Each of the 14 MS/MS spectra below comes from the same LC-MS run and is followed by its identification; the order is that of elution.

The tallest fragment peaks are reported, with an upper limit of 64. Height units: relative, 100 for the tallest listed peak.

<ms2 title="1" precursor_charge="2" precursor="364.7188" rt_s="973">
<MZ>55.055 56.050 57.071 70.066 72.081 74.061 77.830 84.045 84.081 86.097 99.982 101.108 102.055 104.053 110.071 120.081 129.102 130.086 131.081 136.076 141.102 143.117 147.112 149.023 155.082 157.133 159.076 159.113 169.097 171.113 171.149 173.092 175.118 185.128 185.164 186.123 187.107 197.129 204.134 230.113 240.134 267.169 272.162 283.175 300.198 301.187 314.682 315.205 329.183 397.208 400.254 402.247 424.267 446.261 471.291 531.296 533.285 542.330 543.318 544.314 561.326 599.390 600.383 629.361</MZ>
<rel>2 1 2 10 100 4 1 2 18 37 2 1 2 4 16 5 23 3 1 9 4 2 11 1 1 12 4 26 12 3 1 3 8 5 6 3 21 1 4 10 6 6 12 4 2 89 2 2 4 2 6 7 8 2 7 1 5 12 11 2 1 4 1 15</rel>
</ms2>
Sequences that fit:
* VSAAVPGK	0.99
Modifications: none
Monoisotopic mass: 727.4228 Da
Matched peaks: 70.066 -> immonium P, 72.081 -> immonium V, 84.081 -> immonium K-NH3, 101.108 -> immonium K, 129.102 -> y1-H2O, 130.086 -> y1-NH3, 131.081 -> int(SA-CO), 143.117 -> int(AV-CO), 147.112 -> y1, 155.082 -> int(PG), 159.076 -> int(SA), 159.113 -> a2, 169.097 -> b2-H2O, 171.113 -> int(AV), 186.123 -> y2-H2O, 187.107 -> b2, 197.129 -> int(VP), 204.134 -> y2, 230.113 -> int(SAA), 240.134 -> b3-H2O, 283.175 -> y3-H2O, 301.187 -> y3, 329.183 -> b4, 400.254 -> y4, 471.291 -> y5, 542.330 -> y6, 629.361 -> y7

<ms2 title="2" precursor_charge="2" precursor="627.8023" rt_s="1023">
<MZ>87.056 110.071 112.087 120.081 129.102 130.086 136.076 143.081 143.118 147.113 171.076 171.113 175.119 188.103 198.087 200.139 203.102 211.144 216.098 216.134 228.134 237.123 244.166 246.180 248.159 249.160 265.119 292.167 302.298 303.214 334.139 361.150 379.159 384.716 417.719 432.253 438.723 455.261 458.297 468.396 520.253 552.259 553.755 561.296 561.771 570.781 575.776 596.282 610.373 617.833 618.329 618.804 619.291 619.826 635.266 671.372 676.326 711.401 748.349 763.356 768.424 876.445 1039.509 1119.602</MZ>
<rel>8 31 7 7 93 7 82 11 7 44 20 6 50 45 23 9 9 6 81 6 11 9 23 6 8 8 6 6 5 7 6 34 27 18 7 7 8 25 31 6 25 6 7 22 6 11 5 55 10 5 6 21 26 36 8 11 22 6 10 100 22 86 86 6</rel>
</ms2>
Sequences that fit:
* NTYLSDEERK	0.99
Modifications: none
Monoisotopic mass: 1253.5888 Da
Matched peaks: 87.056 -> a1, 112.087 -> immonium R-NH3, 129.102 -> y1-H2O, 130.086 -> y1-NH3, 136.076 -> immonium Y, 147.113 -> y1, 188.103 -> a2, 198.087 -> b2-H2O, 216.098 -> b2, 237.123 -> int(TY-CO), 265.119 -> int(TY), 303.214 -> y2, 361.150 -> b3-H2O, 379.159 -> b3, 432.253 -> y3, 438.723 -> y7^2+, 520.253 -> y8^2+, 561.296 -> y4, 561.771 -> y9-H2O^2+, 570.781 -> y9^2+, 618.804 -> parent-H2O^2+, 619.291 -> parent-NH3^2+, 676.326 -> y5, 763.356 -> y6, 876.445 -> y7, 1039.509 -> y8

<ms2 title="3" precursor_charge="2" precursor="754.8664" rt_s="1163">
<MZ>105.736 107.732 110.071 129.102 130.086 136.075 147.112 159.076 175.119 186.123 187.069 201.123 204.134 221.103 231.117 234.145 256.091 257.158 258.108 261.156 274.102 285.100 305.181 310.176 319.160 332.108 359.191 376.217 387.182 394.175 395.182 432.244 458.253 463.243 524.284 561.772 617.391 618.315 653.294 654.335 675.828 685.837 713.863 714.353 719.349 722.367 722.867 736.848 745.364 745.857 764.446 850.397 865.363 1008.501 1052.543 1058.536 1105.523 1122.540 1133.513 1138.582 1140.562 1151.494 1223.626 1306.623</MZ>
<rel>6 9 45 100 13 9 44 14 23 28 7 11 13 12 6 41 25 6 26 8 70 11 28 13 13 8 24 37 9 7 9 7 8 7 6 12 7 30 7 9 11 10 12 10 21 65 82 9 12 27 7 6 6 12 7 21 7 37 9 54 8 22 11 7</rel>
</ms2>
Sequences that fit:
* ASDINDEM(ox)KIAASK	0.99
Modifications: oxidation on M8
Monoisotopic mass: 1507.7188 Da
Matched peaks: 129.102 -> y1-H2O, 130.086 -> y1-NH3, 147.112 -> y1, 159.076 -> b2, 234.145 -> y2, 256.091 -> b3-H2O, 274.102 -> b3, 305.181 -> y3, 359.191 -> y4-NH3, 376.217 -> y4, 387.182 -> b4, 561.772 -> y10^2+, 617.391 -> y6, 618.315 -> y11^2+, 675.828 -> y12^2+, 719.349 -> y13^2+, 722.867 -> parent-CH4SO^2+, 745.857 -> parent-H2O^2+, 1008.501 -> y9, 1058.536 -> y10-CH4SO, 1105.523 -> y10-NH3, 1122.540 -> y10, 1133.513 -> b10

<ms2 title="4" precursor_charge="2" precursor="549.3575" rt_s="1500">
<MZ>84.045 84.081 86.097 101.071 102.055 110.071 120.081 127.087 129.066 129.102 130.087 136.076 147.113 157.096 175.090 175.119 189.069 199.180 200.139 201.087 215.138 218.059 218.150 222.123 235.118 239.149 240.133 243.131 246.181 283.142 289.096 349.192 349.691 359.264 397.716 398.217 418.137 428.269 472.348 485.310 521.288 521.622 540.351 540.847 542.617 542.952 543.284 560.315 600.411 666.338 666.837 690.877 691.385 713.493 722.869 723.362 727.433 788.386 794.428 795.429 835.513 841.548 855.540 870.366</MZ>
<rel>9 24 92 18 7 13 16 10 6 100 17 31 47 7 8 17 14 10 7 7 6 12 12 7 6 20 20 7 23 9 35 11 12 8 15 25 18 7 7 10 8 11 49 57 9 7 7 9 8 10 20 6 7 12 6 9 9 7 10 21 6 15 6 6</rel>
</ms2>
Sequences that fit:
* QKQLQIIVK	0.99
Modifications: none
Monoisotopic mass: 1096.6968 Da
Protein match: CUB and zona pellucida-like domain-containing protein 1 (CUZD1, Q86UP6)
Matched peaks: 84.045 -> immonium Q-NH3, 84.081 -> immonium K-NH3, 86.097 -> immonium L/I, 101.071 -> a1, 129.102 -> y1-H2O, 130.087 -> y1-NH3, 147.113 -> y1, 239.149 -> b2-H2O, 240.133 -> b2-NH3, 246.181 -> y2, 359.264 -> y3, 472.348 -> y4, 540.351 -> parent-H2O^2+, 540.847 -> parent-NH3^2+, 600.411 -> y5, 713.493 -> y6, 841.548 -> y7

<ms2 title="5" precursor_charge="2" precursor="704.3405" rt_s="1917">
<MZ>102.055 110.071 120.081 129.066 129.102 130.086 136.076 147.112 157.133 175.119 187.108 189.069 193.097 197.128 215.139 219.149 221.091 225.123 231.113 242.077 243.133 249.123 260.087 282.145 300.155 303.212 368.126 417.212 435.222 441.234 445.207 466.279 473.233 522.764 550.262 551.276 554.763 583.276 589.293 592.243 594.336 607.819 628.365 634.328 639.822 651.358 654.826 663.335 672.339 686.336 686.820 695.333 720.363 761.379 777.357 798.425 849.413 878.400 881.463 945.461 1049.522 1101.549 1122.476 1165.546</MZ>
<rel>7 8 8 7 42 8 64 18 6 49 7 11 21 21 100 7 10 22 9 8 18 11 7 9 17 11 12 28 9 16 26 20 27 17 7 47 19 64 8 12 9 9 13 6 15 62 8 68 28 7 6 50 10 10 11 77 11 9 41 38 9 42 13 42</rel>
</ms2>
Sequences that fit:
* EIGYMYGQYKR	0.99
Modifications: none
Monoisotopic mass: 1406.6653 Da
Matched peaks: 102.055 -> a1, 136.076 -> immonium Y, 175.119 -> y1, 193.097 -> int(GY-CO), 215.139 -> a2, 221.091 -> int(GY), 225.123 -> b2-H2O, 243.133 -> b2, 282.145 -> b3-H2O, 300.155 -> b3, 303.212 -> y2, 445.207 -> b4-H2O, 466.279 -> y3, 473.233 -> y7^2+, 554.763 -> y8^2+, 583.276 -> y9^2+, 594.336 -> y4, 634.328 -> y5-NH3, 639.822 -> y10^2+, 651.358 -> y5, 695.333 -> parent-H2O^2+, 945.461 -> y7, 1165.546 -> y9

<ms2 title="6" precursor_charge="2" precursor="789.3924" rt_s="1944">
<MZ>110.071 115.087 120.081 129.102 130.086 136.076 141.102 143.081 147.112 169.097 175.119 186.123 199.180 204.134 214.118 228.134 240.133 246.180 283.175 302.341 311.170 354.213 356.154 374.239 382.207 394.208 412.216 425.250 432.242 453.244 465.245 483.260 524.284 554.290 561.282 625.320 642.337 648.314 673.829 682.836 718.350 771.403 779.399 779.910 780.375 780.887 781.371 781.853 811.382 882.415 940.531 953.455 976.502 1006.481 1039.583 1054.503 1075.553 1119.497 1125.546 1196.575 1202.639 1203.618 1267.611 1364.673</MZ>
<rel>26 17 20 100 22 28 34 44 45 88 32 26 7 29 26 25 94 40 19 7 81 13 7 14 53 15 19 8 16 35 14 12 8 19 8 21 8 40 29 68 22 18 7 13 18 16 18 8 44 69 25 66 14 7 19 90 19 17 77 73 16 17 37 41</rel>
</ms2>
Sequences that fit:
* AAAPAAATAAYSEADVK	0.99
Modifications: none
Monoisotopic mass: 1576.7733 Da
Matched peaks: 115.087 -> a2, 129.102 -> y1-H2O, 130.086 -> y1-NH3, 136.076 -> immonium Y, 141.102 -> int(AP-CO), 143.081 -> b2, 147.112 -> y1, 169.097 -> int(AP), 186.123 -> a3, 214.118 -> b3, 240.133 -> int(AAP), 246.180 -> y2, 283.175 -> a4, 311.170 -> b4, 354.213 -> a5, 382.207 -> b5, 412.216 -> int(PAAAT), 425.250 -> a6, 432.242 -> y4, 453.244 -> b6, 524.284 -> b7, 561.282 -> y5, 648.314 -> y6, 673.829 -> y14-H2O^2+, 682.836 -> y14^2+, 718.350 -> y15^2+, 780.887 -> parent-NH3^2+, 811.382 -> y7, 882.415 -> y8, 953.455 -> y9, 1054.503 -> y10, 1125.546 -> y11, 1196.575 -> y12, 1267.611 -> y13, 1364.673 -> y14

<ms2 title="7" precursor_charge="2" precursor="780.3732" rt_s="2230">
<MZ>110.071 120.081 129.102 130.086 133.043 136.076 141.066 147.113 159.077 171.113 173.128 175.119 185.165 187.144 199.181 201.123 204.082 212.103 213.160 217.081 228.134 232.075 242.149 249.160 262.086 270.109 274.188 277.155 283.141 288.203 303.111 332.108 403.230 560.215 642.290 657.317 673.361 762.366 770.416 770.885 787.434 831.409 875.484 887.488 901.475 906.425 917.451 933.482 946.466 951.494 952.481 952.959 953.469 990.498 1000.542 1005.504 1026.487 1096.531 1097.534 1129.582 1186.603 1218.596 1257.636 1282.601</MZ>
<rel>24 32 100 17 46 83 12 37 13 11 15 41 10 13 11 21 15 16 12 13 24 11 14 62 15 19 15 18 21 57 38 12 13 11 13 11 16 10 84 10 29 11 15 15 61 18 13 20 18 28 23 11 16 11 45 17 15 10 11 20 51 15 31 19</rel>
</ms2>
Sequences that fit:
* AAC(cam)AGEVNGEVVDLR	0.90
Modifications: carbamidomethylation on C3
Monoisotopic mass: 1558.7410 Da
Matched peaks: 133.043 -> immonium C(cam), 175.119 -> y1, 288.203 -> y2, 303.111 -> b3, 403.230 -> y3, 560.215 -> b6, 787.434 -> y7, 901.475 -> y8, 1000.542 -> y9, 1129.582 -> y10, 1186.603 -> y11, 1257.636 -> y12

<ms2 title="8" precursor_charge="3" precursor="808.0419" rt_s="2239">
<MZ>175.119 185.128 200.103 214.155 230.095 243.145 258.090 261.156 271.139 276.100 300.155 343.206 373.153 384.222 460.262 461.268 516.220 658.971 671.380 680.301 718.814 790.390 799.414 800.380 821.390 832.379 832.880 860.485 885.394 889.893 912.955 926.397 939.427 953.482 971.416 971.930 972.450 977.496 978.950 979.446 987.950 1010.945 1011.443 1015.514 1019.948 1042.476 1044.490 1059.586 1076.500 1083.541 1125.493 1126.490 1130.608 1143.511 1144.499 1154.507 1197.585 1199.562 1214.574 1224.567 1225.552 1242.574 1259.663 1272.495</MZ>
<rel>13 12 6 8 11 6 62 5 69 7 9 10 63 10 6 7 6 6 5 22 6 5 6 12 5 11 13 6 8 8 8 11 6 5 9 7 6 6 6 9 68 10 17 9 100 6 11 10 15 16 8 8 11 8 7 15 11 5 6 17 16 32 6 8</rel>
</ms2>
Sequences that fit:
* AAQLPYDVQHADIDYM(ox)DERR	0.90
Modifications: oxidation on M16
Monoisotopic mass: 2421.1019 Da
Protein match: Maltase-glucoamylase (MGAM, O43451)
Matched peaks: 175.119 -> y1, 243.145 -> a3, 271.139 -> b3, 300.155 -> int(ADI), 384.222 -> b4, 460.262 -> y3, 718.814 -> y11^2+, 800.380 -> y13-CH4SO^2+, 821.390 -> y6-CH4SO, 832.379 -> y13^2+, 832.880 -> y13^2+ M+1, 885.394 -> y6, 889.893 -> y14^2+, 939.427 -> y15-CH4SO^2+, 971.416 -> y15^2+, 987.950 -> y16-CH4SO^2+, 1010.945 -> y16-H2O^2+, 1011.443 -> y16-NH3^2+, 1019.948 -> y16^2+, 1044.490 -> y17-CH4SO^2+, 1076.500 -> y17^2+

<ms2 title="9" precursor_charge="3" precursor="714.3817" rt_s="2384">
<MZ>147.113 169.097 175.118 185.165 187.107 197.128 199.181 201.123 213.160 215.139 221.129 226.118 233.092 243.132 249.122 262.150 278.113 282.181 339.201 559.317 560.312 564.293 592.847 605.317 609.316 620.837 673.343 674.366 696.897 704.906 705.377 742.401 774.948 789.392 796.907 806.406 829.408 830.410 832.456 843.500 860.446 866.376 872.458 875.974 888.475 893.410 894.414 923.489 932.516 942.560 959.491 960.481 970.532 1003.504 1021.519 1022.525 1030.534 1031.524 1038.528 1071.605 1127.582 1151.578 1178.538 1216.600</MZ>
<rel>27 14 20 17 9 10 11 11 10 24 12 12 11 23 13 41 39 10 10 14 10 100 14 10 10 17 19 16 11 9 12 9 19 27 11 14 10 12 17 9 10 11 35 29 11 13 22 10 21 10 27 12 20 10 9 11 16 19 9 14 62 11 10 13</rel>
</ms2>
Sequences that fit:
* YNLSDGVLLKDNHIGAAGGVK	0.90
Modifications: none
Monoisotopic mass: 2140.1277 Da
Matched peaks: 147.113 -> y1, 278.113 -> b2, 559.317 -> y7, 696.897 -> y14^2+, 774.948 -> y16^2+, 832.456 -> y17^2+, 875.974 -> y18^2+, 932.516 -> y19^2+, 1038.528 -> y11

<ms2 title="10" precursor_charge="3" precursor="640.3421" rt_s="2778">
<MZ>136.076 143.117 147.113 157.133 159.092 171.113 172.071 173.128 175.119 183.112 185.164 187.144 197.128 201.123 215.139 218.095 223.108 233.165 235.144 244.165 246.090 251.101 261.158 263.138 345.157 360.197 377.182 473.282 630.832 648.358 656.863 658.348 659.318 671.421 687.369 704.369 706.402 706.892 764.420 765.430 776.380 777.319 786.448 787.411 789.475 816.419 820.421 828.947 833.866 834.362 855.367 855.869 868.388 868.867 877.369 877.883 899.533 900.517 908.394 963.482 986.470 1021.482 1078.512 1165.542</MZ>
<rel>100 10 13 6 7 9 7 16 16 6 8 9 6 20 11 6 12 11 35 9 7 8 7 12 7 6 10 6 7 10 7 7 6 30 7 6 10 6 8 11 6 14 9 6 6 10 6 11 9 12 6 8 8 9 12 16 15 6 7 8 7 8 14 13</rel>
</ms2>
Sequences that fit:
* YVNMVENGILDPAKVTR	0.99
Modifications: none
Monoisotopic mass: 1917.9982 Da
Matched peaks: 136.076 -> immonium Y, 175.119 -> y1, 235.144 -> a2, 263.138 -> b2, 345.157 -> int(VNM), 377.182 -> b3, 648.358 -> y12-NH3^2+, 656.863 -> y12^2+, 671.421 -> y6, 706.402 -> y13^2+, 786.448 -> y7, 820.421 -> y15-NH3^2+, 828.947 -> y15^2+, 899.533 -> y8
Apparently also in the isolation window: ISDFEDVIGQR, 2+, precursor 639.82. Ions: 201.123 -> b2, 360.197 -> y3, 473.282 -> y4, 816.419 -> y7, 1078.512 -> y9, 1165.542 -> y10

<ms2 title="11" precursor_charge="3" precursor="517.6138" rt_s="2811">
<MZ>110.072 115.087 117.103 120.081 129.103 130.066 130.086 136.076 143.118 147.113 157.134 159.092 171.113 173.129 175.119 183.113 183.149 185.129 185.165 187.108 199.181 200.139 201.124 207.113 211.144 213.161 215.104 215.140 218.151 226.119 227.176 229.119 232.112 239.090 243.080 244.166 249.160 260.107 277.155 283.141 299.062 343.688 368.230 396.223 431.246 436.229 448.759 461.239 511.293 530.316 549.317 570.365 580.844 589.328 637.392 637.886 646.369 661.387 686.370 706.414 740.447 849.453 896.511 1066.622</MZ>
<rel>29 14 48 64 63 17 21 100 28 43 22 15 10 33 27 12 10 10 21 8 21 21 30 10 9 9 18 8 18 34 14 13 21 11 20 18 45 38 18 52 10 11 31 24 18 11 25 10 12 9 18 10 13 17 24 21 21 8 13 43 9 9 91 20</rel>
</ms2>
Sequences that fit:
* VC(cam)PQGIPLHLFNR	0.99
Modifications: carbamidomethylation on C2
Monoisotopic mass: 1549.8188 Da
Matched peaks: 110.072 -> immonium H, 120.081 -> immonium F, 175.119 -> y1, 232.112 -> a2, 260.107 -> b2, 283.141 -> int(PQG), 343.688 -> y5^2+, 396.223 -> int(PQGI), 431.246 -> y11^3+, 436.229 -> y3, 448.759 -> y7^2+, 549.317 -> y4, 589.328 -> y10-NH3^2+, 646.369 -> y11^2+, 686.370 -> y5, 896.511 -> y7, 1066.622 -> y9

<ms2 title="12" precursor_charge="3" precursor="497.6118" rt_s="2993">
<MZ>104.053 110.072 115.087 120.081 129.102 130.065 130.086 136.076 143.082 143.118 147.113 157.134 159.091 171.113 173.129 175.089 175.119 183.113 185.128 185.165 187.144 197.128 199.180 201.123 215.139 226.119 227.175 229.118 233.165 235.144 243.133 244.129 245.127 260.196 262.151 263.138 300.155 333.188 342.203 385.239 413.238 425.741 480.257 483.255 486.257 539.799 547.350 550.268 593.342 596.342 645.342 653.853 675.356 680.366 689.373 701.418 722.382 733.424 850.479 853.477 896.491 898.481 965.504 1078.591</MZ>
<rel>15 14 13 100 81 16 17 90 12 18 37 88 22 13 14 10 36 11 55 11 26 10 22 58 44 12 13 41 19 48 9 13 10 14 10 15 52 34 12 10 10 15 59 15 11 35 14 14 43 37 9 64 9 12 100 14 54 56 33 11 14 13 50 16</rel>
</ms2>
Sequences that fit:
* IADLLDKEIFASR	0.99
Modifications: none
Monoisotopic mass: 1489.8140 Da
Matched peaks: 120.081 -> immonium F, 157.134 -> a2, 175.119 -> y1, 185.128 -> b2, 199.180 -> int(LL-CO), 201.123 -> int(DL-CO), 215.139 -> int(EI-CO), 227.175 -> int(LL), 229.118 -> int(DL), 243.133 -> int(EI), 244.129 -> int(DK), 245.127 -> y2-NH3, 262.151 -> y2, 300.155 -> b3, 333.188 -> y3, 342.203 -> int(DLL), 413.238 -> b4, 425.741 -> y7^2+, 480.257 -> y4, 483.255 -> y8^2+, 486.257 -> int(LDKE), 539.799 -> y9^2+, 593.342 -> y5, 596.342 -> y10^2+, 645.342 -> y11-NH3^2+, 653.853 -> y11^2+, 680.366 -> y12-H2O^2+, 689.373 -> y12^2+, 722.382 -> y6, 850.479 -> y7, 898.481 -> b8, 965.504 -> y8, 1078.591 -> y9

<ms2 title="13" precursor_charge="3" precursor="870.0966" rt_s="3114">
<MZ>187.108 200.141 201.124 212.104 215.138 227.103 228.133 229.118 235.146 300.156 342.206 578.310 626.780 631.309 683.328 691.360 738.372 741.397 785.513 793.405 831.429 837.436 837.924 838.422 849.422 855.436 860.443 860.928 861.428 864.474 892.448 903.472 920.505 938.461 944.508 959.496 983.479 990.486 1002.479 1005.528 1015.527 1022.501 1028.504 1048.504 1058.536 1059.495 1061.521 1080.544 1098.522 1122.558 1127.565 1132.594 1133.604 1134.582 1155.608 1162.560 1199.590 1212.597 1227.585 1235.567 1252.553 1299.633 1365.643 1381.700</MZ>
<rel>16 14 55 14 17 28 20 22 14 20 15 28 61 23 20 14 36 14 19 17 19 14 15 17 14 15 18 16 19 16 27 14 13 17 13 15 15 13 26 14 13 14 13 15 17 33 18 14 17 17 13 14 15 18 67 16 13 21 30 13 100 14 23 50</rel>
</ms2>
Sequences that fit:
* FLHTLENM(ox)GPAPEPNLTVFYSSK	0.90
Modifications: oxidation on M8
Monoisotopic mass: 2607.2679 Da
Matched peaks: 578.310 -> y10^2+, 631.309 -> y5, 691.360 -> y12^2+, 741.397 -> b6, 831.429 -> y7, 837.436 -> b7-H2O, 838.422 -> b7-NH3, 855.436 -> b7, 944.508 -> y8, 1002.479 -> b8, 1058.536 -> y9, 1059.495 -> b9, 1155.608 -> y10, 1199.590 -> a11, 1227.585 -> b11, 1381.700 -> y12

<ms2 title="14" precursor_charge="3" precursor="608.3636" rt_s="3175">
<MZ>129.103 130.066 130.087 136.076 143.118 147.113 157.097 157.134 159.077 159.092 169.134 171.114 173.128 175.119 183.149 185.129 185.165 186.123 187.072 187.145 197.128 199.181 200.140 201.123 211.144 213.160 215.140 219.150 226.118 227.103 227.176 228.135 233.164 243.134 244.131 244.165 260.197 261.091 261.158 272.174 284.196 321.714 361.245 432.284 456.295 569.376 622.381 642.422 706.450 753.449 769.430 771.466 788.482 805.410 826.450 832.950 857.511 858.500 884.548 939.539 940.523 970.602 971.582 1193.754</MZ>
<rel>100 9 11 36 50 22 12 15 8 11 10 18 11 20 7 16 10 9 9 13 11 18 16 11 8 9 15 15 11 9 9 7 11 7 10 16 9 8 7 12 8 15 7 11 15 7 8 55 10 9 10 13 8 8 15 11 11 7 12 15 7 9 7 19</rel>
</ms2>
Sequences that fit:
* GIMEAKPVLLEPIATLK	0.99
Modifications: none
Monoisotopic mass: 1822.0638 Da
Matched peaks: 129.103 -> y1-H2O, 130.087 -> y1-NH3, 143.118 -> a2, 147.113 -> y1, 171.114 -> b2, 260.197 -> y2, 321.714 -> y6^2+, 361.245 -> y3, 432.284 -> y4, 642.422 -> y6, 753.449 -> y7-H2O, 771.466 -> y7, 826.450 -> b8, 884.548 -> y8, 939.539 -> b9, 1193.754 -> y11

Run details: Proteolytic enzyme: trypsin.